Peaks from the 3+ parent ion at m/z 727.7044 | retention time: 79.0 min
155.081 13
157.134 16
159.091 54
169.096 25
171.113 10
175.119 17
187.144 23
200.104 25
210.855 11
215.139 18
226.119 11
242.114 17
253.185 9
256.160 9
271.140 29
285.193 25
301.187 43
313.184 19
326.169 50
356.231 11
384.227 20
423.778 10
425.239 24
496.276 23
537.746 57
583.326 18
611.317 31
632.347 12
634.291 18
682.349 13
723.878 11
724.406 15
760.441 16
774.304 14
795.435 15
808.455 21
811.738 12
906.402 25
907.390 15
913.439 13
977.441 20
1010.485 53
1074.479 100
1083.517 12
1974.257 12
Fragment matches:
- 301.187: y3+
- 634.291: y6+
- 906.402: y9+
- 977.441: y10+
- 1074.479: y11+
- 537.746: y11++
- 200.104: b3+
- 313.184: b4+
- 384.227: b5+
- 808.455: b9+
- 913.439: y10-CH4SO+
- 285.193: a4+
- 356.231: a5+
- 226.119: PAG internal
- 326.169: PLD internal
- 425.239: PLDV internal
- 611.317: PLDVW internal
- 724.406: PLDVWI internal
- 159.091: Imm-W
Plausible peptides:
#1 AGAIAPLDVWIPAGNTGM(+15.99)EPGK (high)
Modified residues: oxidation on M18; Precursor mass error: -1.0 ppm; Intensity explained: 57%; Backbone bonds with an ion: 9 of 21; Source protein: 60S acidic ribosomal protein P0 (ASPBRDRAFT_120598, A0A1L9UU18); Location: 111-132; Precursor neutral mass: 2180.091 Da; Order not fixed by the main ion series: A1-A3, P6-V9, W10-I11, G14-T16, G17-E19, P20-K22

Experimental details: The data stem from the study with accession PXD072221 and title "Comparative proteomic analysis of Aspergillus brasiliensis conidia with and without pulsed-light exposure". Material from Aspergillus brasiliensis CBS 101740 was analysed. The protein sample was treated with trypsin for digestion. Acquisition was done on Q Exactive HF.